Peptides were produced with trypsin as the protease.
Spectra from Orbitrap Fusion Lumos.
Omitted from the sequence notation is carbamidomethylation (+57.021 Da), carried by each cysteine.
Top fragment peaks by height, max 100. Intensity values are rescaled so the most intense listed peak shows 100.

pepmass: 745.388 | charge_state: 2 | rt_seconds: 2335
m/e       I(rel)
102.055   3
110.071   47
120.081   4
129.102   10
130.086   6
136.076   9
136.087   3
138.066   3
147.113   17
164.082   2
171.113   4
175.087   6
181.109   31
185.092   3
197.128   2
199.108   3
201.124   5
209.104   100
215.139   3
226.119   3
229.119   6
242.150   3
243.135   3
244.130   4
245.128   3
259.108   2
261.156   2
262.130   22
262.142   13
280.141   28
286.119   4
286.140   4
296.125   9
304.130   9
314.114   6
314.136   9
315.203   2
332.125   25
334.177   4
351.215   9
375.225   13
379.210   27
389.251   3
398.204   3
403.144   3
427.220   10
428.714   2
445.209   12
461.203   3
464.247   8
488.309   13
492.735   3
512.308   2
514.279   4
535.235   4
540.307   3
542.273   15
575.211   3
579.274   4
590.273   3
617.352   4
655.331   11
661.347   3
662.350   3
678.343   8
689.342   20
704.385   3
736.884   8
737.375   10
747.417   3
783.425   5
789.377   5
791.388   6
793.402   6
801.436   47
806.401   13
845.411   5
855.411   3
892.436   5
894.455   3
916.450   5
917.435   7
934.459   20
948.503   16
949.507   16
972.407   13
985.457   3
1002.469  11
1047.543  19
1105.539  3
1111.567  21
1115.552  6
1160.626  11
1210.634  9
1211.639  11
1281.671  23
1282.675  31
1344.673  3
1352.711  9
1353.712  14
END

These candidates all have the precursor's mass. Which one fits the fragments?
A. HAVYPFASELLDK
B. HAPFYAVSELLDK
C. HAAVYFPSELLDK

C. The b and y ions that match come to 11 for A, 11 for B and 19 for C.

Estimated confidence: 99%
Labelled peaks: 209.104 b2 | 801.436 y7 | 110.071 H immonium | 181.109 a2 | 1282.675 y11 13C | 280.141 b3 | 379.210 b4 | 1281.671 y11 | 262.130 b3-H2O | 1111.567 y9 | 689.342 b6 | 147.113 y1 | 949.507 y8 13C | 948.503 y8 | 542.273 b5 | 1353.712 y12 13C | 488.309 y4 | 262.142 y2 | 375.225 y3 | 1002.469 b9 | 1211.639 y10 13C | 655.331 internal-PSELLD | 129.102 y1-H2O | 427.220 internal-PSEL | 136.076 Y immonium | 1210.634 y10 | 1352.711 y12 | 314.136 internal-PSE | 351.215 a4 | 296.125 internal-PSE-H2O | 229.119 internal-LD | 130.086 y1-NH3 | 1115.552 b10 | 201.124 internal-LD-CO | 783.425 y7-H2O | 617.352 y5 | 334.177 internal-AVY | 514.279 a5 | 244.130 y2-H2O | 120.081 F immonium | 171.113 internal-AV | 242.150 internal-AAV | 540.307 internal-PSELL | 492.735 b9-H2O^2 | 243.135 internal-EL | 661.347 a6 | 215.139 internal-EL-CO | 855.411 b8-H2O | 704.385 y6 | 461.203 internal-FPSE | 185.092 internal-PS | 102.055 E immonium | 245.128 internal-FP